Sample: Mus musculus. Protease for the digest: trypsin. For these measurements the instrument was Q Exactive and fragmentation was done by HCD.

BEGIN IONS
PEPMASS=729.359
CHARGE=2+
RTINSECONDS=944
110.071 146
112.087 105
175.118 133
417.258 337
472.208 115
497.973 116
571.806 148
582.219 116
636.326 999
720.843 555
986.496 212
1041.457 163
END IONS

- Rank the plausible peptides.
  GEERPTQNEK[GG]R (confidence 0.99)

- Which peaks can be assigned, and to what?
  imm. R-NH3 112.087
y1 175.118
y2 417.258
b4 472.208
y8++ 571.806
y9++ 636.326
precursor-NH3++ 720.843
y7 986.496
b9 1041.457

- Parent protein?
  Heterogeneous nuclear ribonucleoprotein M (Hnrnpm, Q9D0E1), residues 38 to 48.

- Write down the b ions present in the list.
  b4 and b9.